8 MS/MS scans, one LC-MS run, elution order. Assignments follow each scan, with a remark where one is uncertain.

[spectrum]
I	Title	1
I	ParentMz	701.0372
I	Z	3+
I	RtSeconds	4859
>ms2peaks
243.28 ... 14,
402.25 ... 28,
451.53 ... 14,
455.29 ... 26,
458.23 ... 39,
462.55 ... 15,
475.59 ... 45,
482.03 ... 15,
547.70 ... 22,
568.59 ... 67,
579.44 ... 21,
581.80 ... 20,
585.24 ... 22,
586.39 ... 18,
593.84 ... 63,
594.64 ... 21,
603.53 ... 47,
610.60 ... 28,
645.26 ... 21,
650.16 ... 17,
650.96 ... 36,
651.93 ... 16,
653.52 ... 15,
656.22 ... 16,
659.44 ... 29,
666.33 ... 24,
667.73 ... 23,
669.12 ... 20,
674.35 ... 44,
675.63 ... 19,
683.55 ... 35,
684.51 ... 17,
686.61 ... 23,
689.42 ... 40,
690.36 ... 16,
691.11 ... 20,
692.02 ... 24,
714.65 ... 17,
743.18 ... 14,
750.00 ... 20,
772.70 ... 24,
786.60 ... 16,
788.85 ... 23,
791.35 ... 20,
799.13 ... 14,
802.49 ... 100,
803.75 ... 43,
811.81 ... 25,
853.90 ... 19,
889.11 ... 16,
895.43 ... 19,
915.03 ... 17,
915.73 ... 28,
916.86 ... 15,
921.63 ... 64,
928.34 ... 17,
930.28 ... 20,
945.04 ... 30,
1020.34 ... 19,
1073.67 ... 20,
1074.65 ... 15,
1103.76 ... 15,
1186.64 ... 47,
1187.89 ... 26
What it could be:
#1 LELNSMQEQLIQAQNTLK (90%)
Bond coverage: 8 of 17 | Measured neutral mass: 2100.090 Da | Order not shown by the fragments: L1-E2, L3-Q9, N15-T16, L17-K18
Assignments: 243.28 is b2, 458.23 is y8++ or y4-NH3, 475.59 is y4, 593.84 is b10++, 603.53 is y5, 674.35 is y6, 714.65 is b12++, 750.00 is b13++, 802.49 is y7, 915.73 is y8, 916.86 is y8 13C, 921.63 is b16++, 930.28 is y16++, 1073.67 is b9, 1074.65 is b9 13C, 1186.64 is b10

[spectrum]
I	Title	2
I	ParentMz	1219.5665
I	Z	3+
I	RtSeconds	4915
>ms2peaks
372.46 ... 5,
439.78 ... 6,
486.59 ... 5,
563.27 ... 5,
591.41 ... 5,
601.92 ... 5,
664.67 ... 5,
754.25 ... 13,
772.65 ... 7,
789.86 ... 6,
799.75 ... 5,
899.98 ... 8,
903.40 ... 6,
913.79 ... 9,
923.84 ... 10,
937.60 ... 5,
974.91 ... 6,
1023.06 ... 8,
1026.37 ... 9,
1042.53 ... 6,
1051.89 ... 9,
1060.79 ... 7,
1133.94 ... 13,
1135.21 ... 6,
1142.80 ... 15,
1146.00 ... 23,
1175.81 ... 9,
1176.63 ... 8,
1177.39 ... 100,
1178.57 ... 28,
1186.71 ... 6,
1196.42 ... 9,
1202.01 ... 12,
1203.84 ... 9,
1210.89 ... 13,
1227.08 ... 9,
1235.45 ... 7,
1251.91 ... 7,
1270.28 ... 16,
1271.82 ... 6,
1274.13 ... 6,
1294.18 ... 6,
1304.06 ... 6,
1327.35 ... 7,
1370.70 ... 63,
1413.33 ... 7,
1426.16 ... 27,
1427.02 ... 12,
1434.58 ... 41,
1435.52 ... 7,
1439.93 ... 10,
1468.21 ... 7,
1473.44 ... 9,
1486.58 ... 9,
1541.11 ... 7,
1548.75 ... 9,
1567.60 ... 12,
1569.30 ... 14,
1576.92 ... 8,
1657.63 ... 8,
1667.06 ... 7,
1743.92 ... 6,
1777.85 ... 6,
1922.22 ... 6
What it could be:
#1 TLSMENIQSLNAAYATSGPMYLSDHEN(+0.98)VGSETPK (75%)
Measured neutral mass: 3655.678 Da
Assignments: 974.91 is y18++, 1051.89 is y20-H2O++, 1133.94 is y21-H2O++ or y21-NH3++, 1142.80 is y21++, 1196.42 is y11-NH3, 1270.28 is y24++, 1327.35 is y25++, 1370.70 is y26++, 1413.33 is b26++, 1434.58 is y27++, 1576.92 is y14, 1777.85 is b17-H2O

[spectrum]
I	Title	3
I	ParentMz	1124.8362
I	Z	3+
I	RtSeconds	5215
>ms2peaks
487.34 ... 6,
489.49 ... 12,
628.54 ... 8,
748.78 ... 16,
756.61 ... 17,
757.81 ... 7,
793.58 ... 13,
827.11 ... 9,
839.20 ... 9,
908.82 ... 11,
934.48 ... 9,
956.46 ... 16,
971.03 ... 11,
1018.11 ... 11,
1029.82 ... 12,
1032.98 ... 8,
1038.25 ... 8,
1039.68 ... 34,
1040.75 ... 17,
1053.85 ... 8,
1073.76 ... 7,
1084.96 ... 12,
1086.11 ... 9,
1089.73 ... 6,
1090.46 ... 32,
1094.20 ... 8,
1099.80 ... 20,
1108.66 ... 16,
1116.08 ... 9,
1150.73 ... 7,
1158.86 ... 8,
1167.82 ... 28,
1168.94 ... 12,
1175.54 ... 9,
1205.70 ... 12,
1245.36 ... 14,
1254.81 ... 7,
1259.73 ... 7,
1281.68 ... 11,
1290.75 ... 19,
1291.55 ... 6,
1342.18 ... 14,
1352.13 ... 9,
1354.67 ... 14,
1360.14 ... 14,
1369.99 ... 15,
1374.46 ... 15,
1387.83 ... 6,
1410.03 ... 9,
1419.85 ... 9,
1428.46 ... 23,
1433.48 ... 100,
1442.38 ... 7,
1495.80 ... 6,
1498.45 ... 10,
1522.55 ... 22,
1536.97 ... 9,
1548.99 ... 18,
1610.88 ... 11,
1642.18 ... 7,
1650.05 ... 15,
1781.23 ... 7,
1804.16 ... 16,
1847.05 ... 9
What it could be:
#1 YITEPEMVFEEHEVNEDIQ(+0.98)PMTAFESEK (55%)
#2 YITEPEMVFEEHEVN(+0.98)EDIQPMTAFESEK (30%)
Localization is not certain.
Measured neutral mass: 3371.487 Da
Assignments under the best match: 934.48 is y16++, 956.46 is y24+++, 1032.98 is y26+++, 1039.68 is y9, 1040.75 is y9 13C, 1094.20 is b18-H2O++, 1167.82 is b19++, 1205.70 is y20++, 1281.68 is y11 or b21++, 1433.48 is y24++, 1498.45 is y25++, 1548.99 is y26++ or b26++

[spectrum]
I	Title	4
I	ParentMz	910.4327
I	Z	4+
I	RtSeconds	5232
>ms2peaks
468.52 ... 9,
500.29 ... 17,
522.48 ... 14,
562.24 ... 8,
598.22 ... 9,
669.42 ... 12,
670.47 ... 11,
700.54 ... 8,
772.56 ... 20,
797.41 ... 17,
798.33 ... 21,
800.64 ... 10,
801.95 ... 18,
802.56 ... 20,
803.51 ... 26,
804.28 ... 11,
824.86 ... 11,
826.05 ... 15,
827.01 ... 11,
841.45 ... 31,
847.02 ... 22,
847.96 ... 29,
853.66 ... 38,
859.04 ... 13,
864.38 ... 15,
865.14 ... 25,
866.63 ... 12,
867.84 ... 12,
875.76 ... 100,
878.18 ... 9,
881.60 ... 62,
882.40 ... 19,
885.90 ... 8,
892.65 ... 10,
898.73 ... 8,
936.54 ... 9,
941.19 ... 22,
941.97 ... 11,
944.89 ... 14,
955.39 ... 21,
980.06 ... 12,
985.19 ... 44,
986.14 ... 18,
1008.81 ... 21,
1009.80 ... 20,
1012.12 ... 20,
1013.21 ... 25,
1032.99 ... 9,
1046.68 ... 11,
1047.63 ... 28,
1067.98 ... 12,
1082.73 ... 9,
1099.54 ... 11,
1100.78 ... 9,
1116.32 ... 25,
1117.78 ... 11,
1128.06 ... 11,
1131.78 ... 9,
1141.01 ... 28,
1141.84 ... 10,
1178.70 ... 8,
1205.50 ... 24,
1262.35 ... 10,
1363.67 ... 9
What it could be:
#1 QEELDAMTQALQEQDSAFGAVHAQMHAAVGQLGR selected as M+1 (60%)
#2 QEELDAMTQALQEQDSAFGAVHAQMHAAVGQ(+0.98)LGR (15%)
#3 QEELDAMTQALQEQDSAFGAVHAQ(+0.98)MHAAVGQLGR (5%)
Measured neutral mass: 3637.702 Da (M+1 peak)
Assignments under the best match: 500.29 is b4, 598.22 is b5-NH3, 700.54 is y7, 841.45 is y24+++, 875.76 is y17++, 944.89 is b17++, 985.19 is y28+++, 1012.12 is y20++, 1082.73 is b20++, 1099.54 is b10-H2O

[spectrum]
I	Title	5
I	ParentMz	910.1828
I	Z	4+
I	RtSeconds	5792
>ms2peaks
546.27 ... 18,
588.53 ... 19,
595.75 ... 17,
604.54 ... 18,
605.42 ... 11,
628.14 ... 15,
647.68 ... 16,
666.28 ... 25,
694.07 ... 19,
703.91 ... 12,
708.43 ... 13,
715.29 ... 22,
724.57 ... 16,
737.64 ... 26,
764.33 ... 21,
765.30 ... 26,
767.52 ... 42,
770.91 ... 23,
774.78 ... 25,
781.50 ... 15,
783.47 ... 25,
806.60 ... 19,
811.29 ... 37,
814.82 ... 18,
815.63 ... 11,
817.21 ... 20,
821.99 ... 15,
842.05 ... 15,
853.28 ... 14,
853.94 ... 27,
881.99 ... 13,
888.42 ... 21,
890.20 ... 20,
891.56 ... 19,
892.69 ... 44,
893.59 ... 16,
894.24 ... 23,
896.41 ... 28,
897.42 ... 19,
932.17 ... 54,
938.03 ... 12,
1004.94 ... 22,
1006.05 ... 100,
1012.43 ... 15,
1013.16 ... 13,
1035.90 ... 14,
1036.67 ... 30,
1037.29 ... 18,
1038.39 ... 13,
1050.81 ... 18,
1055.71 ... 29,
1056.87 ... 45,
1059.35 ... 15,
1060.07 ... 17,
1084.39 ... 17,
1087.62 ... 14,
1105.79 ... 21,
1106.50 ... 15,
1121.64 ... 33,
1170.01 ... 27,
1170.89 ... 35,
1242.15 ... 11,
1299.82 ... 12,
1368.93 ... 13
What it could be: unassigned
Measured neutral mass: 3636.702 Da

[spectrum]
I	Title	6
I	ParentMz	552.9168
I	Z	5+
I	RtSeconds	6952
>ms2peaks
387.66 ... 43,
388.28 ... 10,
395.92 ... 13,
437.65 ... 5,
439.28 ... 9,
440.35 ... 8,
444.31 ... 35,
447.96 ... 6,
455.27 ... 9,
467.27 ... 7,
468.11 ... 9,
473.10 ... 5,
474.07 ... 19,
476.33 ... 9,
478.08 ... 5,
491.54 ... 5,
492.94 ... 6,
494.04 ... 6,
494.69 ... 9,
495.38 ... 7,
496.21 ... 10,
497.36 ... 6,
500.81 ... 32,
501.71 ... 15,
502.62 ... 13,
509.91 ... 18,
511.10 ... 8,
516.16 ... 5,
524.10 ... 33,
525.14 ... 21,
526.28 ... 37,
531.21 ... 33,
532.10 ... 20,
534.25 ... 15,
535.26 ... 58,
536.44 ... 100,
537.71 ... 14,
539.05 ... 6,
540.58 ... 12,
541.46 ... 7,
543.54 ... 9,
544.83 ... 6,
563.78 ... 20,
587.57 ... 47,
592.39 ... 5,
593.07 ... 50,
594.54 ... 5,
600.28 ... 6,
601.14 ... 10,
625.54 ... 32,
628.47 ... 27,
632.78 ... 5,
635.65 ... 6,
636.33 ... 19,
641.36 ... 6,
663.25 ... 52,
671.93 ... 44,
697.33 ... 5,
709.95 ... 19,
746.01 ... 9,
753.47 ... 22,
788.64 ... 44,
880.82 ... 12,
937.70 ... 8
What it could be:
#1 ELRRPYTVAIAAYALALLGKLEGDR selected as M+1 (65%)
Measured neutral mass: 2759.548 Da (M+1 peak)
Assignments: 387.66 is y7++, 444.31 is y8++, 476.33 is y4, 500.81 is y9++, 526.28 is b14+++, 536.44 is y10++, 587.57 is b16+++, 593.07 is y11++, 628.47 is y12++, 709.95 is y13++, 788.64 is b14++, 880.82 is b16++

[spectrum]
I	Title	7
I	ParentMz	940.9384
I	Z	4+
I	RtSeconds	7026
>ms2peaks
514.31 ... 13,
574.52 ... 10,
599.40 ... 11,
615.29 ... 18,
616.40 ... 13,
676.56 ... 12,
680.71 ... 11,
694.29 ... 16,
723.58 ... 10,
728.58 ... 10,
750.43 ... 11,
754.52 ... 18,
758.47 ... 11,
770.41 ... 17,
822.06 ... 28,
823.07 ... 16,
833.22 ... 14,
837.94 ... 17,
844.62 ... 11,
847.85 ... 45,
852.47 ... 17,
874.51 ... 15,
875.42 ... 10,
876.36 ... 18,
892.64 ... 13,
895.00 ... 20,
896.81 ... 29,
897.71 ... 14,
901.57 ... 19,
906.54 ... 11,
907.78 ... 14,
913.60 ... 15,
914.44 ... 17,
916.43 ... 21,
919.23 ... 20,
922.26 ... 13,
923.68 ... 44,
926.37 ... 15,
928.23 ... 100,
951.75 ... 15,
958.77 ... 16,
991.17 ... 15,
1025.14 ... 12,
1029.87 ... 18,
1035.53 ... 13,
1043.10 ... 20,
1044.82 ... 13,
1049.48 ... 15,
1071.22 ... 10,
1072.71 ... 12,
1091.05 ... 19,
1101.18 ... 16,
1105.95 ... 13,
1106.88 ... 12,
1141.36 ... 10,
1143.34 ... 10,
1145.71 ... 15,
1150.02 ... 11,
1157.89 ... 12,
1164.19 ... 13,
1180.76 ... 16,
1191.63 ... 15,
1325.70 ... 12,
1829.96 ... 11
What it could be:
#1 GTPPDMPVFTEQMQIQQEQLDSVMDWLTNQPR selected as M+1 (25%)
#2 GTPPDMPVFTEQ(+0.98)MQIQQEQLDSVMDWLTNQPR (15%)
#3 GTPPDMPVFTEQMQ(+0.98)IQQEQLDSVMDWLTNQPR (15%)
#4 GTPPDMPVFTEQMQIQ(+0.98)QEQLDSVMDWLTNQPR (15%)
Measured neutral mass: 3759.724 Da (M+1 peak)
Assignments under the best match: 514.31 is y4, 599.40 is b6, 615.29 is y5, 914.44 is y7, 916.43 is y15++, 1044.82 is y17++, 1101.18 is y18++, 1150.02 is b20++

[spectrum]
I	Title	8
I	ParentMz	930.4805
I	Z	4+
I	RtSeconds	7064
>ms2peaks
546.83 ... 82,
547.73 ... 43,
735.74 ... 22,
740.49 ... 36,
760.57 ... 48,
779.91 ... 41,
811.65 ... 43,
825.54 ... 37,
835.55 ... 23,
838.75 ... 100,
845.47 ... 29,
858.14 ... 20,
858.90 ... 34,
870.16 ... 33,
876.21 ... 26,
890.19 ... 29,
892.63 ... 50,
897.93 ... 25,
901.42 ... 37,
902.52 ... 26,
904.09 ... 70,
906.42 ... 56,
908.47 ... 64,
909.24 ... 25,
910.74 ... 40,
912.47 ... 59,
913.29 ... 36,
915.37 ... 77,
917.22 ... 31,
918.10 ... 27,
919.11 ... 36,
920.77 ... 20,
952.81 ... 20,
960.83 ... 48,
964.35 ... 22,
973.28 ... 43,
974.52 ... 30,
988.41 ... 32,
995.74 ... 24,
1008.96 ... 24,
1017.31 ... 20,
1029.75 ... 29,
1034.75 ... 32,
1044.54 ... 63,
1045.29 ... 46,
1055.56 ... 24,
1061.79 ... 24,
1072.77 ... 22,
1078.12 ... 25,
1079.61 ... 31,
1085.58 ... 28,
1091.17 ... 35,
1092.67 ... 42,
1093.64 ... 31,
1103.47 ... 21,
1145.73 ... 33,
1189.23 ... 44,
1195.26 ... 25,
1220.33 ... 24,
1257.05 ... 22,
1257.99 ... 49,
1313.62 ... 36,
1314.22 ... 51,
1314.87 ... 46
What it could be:
#1 HFYWYLTN(+0.98)EGIQYLRDYLHLPPEIVPATLR (30%)
#2 HFYWYLTNEGIQ(+0.98)YLRDYLHLPPEIVPATLR (10%)
Localization is not certain.
Measured neutral mass: 3717.893 Da
Assignments under the best match: 995.74 is y9, 1092.67 is y10, 1093.64 is y10 13C, 1145.73 is y28+++, 1189.23 is b18++, 1257.99 is b19++, 1314.22 is b20++

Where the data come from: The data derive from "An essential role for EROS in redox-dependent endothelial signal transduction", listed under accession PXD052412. Sample: Homo sapiens. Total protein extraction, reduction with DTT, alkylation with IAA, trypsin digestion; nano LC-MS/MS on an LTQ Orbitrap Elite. Sample conditions: strain: HUVEC; material: cells. Digestion of the proteins employed trypsin. Spectra from LTQ Orbitrap Elite, fragmentation method CID. MS2 resolution: low (0.5 m/z tolerance).